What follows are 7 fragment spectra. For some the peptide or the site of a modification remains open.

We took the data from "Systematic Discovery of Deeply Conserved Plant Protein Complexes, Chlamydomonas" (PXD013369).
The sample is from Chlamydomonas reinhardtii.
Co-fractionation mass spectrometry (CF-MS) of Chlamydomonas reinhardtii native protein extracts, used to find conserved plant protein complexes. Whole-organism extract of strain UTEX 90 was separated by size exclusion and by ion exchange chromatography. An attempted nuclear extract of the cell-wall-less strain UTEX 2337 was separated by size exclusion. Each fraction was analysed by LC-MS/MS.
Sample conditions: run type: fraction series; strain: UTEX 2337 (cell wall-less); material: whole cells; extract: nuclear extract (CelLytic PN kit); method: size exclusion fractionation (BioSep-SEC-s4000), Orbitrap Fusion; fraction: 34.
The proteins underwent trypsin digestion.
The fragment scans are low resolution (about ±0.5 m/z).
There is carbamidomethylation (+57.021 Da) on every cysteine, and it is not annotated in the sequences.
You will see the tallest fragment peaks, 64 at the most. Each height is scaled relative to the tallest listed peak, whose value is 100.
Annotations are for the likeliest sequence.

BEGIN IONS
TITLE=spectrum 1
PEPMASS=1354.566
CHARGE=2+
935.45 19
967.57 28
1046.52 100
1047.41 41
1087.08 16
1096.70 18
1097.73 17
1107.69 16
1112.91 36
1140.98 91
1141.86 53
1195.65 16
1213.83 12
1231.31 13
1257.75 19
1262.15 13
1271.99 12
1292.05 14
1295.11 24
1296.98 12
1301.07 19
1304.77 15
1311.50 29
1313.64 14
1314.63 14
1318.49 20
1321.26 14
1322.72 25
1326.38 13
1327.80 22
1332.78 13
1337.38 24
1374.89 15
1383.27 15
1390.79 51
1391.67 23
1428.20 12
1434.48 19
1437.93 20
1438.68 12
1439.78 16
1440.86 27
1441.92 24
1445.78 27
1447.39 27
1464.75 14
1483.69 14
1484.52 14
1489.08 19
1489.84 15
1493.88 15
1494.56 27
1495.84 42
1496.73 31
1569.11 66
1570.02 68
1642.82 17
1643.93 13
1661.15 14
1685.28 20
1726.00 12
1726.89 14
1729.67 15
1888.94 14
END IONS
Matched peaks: none made
Matches: unassigned

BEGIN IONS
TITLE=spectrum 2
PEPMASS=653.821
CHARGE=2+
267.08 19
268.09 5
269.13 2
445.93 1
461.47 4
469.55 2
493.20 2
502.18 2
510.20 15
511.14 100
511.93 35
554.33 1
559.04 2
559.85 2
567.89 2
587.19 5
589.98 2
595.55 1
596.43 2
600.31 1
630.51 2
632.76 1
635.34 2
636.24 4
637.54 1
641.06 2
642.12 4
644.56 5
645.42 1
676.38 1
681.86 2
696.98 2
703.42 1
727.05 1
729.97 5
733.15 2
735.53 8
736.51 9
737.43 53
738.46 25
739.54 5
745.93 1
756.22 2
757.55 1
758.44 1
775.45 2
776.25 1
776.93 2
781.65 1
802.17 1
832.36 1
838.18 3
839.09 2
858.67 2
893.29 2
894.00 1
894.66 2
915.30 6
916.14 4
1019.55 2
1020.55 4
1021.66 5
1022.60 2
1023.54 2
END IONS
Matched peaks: none made
Matches: none found

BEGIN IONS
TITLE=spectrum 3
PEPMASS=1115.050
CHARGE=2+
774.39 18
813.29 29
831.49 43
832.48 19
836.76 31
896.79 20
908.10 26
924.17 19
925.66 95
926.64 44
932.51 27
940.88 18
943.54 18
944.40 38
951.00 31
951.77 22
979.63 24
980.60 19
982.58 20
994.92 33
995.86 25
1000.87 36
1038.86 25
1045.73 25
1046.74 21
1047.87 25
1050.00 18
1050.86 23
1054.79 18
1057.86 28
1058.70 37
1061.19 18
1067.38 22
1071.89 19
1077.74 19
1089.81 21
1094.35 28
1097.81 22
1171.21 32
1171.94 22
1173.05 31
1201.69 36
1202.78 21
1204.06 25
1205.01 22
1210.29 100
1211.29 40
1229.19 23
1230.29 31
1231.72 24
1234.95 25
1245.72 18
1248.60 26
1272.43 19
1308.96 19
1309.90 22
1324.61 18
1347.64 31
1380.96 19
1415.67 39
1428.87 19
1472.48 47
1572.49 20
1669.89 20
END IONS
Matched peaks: none made
Matches: unidentified

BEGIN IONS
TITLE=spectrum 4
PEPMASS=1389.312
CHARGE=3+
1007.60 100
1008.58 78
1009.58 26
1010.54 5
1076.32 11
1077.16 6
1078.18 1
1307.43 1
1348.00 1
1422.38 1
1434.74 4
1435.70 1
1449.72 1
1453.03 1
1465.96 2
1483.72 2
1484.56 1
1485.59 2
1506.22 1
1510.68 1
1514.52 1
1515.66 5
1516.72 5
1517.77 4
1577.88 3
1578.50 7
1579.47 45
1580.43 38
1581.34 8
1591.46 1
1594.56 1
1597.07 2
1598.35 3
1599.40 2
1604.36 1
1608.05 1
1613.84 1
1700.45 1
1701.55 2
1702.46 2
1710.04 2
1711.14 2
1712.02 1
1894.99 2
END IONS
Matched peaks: none made
Matches: unassigned

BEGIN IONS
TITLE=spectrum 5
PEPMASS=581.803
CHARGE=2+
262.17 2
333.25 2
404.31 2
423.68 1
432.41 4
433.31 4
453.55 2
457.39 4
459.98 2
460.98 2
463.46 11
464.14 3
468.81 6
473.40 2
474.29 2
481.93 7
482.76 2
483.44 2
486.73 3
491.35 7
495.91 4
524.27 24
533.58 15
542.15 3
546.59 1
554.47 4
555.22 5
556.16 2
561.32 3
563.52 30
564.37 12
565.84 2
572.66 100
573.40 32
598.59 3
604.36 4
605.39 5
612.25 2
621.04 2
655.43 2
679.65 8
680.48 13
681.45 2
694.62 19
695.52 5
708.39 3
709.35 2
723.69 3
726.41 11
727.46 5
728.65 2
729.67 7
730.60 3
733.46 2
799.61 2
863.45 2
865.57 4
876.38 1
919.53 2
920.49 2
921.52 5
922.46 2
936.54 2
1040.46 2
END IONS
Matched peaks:
- y(5)-H2O, 473.40
- y(5), 491.35
- b(5)-NH3, 542.15
- prec-H2O^2, 572.66
- y(6), 604.36
- y(9), 921.52
- y(9) 13C, 922.46
Matches: {"QLSTELSAASR": "highly likely"}
Calculated monoisotopic mass: 1161.5990 Da; Explained intensity: 28%; Protein match: Xrn1 N-terminal domain-containing protein (CHLRE_03g152100v5, A0A2K3DVR7)

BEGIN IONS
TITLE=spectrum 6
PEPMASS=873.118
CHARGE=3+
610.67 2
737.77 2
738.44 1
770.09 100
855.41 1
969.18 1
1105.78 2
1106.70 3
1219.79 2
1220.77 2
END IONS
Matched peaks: none made
Matches: not identified

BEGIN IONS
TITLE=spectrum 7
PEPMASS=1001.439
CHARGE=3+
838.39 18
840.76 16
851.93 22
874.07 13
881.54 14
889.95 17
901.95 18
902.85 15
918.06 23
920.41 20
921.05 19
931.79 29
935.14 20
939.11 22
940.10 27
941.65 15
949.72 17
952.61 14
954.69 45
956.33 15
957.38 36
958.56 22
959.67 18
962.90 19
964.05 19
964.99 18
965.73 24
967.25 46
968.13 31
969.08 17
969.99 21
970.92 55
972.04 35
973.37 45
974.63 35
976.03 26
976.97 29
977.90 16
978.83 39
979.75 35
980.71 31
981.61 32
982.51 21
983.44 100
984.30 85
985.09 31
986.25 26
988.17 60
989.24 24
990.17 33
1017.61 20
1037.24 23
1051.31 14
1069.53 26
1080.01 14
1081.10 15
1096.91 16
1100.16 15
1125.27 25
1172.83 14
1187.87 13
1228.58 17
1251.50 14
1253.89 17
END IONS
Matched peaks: none made
Matches: none found